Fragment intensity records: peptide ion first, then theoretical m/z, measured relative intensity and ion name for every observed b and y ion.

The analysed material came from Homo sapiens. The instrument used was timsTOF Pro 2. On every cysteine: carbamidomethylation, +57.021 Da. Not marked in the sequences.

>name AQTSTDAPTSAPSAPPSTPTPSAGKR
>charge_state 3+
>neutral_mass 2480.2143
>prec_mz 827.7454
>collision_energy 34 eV
   Ion m/z  INTENSITY assignment
   598.325        999     y12 2+
   675.294        578         b7
   604.257        531         b6
   903.971        504     y19 2+
  1091.043        478     y23 2+
   633.844        449     y13 2+
   615.357        392         y6
   761.405        358     y16 2+
  1047.527        334     y22 2+
   407.233        299      y8 2+
   939.489        296     y20 2+
   855.444        292     y18 2+
   301.151        246         b3
  1141.567        241     y24 2+
   388.183        225         b4
  1450.765        225        y15
   489.230        218         b5
   772.347        213         b8
   960.427        203        b10
   360.235        200         y3
  1001.537        186        y10
  1031.464        186        b11
   813.458        180         y8
   997.003        175     y21 2+
   914.505        156         y9
   549.799        150     y11 2+
  1195.643        129        y12
  1286.586        112        b14
   716.405         84         y7
   725.886         53     y15 2+
  1098.590         45        y11

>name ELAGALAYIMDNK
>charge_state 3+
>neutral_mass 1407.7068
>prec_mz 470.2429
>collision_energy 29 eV
   Ion m/z  INTENSITY assignment
   854.408        999         y7
   507.223        957         y4
   442.230        852         b5
   783.371        845         y6
   620.307        147         y5

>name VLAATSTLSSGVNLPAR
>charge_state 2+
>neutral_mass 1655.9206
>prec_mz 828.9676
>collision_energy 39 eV
   Ion m/z  INTENSITY assignment
   900.490        999         y9
  1114.621        643        y11
   726.426        617         y7
   844.477        611         b9
  1013.574        611        y10
   343.209        473         y3
   543.314        470         b6
  1302.701        398        y13
   355.234        375         b4
   644.361        362         b7
  1201.654        362        y12
   813.458        340         y8
  1087.599        336        b12
  1201.642        317        b13
   456.282        278         b5
   456.293        271         y4
   931.509        271        b10
   570.336        268         y5
  1314.726        248        b14
  1444.775        235        y15
   669.404        183         y6
   757.445        170         b8
  1373.738        153        y14

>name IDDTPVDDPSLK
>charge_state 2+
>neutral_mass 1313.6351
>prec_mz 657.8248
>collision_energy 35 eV
   Ion m/z  INTENSITY assignment
   870.457        999         y8
   559.309        799         y5
  1086.531        649        y10
   344.145        615         b3
   641.314        542         b6
   444.282        512         y4
   445.193        500         b4
   674.336        431         y6
   773.404        367         y7
   971.504        337         y9

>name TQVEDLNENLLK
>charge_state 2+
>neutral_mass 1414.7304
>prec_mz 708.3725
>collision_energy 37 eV
   Ion m/z  INTENSITY assignment
   730.409        999         y6
   487.324        906         y4
   958.520        709         y8
  1087.563        681         y9
   573.251        651         b5
   329.182        627         b3
   230.114        593         b2
   686.336        515         b6
   616.366        434         y5
  1186.631        391        y10
  1156.548        383        b10
   458.225        356         b4
  1269.632        356        b11
   373.281        318         y3
   843.493        314         y7
   800.378        306         b7

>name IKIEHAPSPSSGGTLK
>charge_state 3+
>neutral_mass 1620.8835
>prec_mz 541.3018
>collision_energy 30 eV
   Ion m/z  INTENSITY assignment
   692.409        999         b6
   746.404        919         y8
   621.372        859         b5
   373.706        783      y8 2+
   602.820        771     b12 2+
   465.748        767     y10 2+
   569.796        727     y12 2+
   311.190        715      b5 2+
   930.489        679        y10
   417.222        627      y9 2+
   475.287        571         y5
   690.859        571     y14 2+
   487.277        563      b9 2+
   418.266        556         y4
   754.907        551     y15 2+
   876.494        519         b8
   562.320        507         y6
   260.197        460         y2
  1138.585        404        y12
   634.318        388     y13 2+
   833.436        376         y9
   649.352        332         y7
   355.270        328         b3
   631.330        296     b13 2+
   484.313        256         b4
  1001.526        204        y11
   681.854        188     b14 2+

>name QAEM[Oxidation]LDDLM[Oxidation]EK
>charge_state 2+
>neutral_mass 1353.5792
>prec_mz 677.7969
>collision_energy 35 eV
   Ion m/z  INTENSITY assignment
   704.292        999         b6
   766.329        959         y6
   536.275        818         y4
   423.191        811         y3
   879.413        731         y7
   819.319        711         b7
   651.302        248         y5

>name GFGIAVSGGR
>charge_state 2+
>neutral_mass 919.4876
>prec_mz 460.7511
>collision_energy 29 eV
   Ion m/z  INTENSITY assignment
   475.262        999         y5
   376.194        859         y4
   546.299        772         y6
   632.340        550         b7
   659.383        531         y7
   289.162        478         y3
   689.362        454         b8
   545.308        425         b6
   716.405        328         y8

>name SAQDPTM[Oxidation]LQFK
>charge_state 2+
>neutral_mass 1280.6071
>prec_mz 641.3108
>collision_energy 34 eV
   Ion m/z  INTENSITY assignment
   287.135        999         b3
   402.162        544         b4
   783.407        458         y6
   880.460        370         y7
   995.487        312         y8
   535.324        257         y4
  1123.545        202         y9

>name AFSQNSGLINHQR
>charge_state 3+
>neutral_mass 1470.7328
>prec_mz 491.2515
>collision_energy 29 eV
   Ion m/z  INTENSITY assignment
   554.279        999         y4
   390.727        818      y6 2+
   667.363        745         y5
   837.469        719         y7
   519.776        662      y9 2+
   440.236        583         y3
   805.384        571         b8
   692.300        484         b7
   780.448        477         y6
   462.754        465      y8 2+
   627.321        397     y11 2+
  1038.544        363         y9
   924.501        227         y8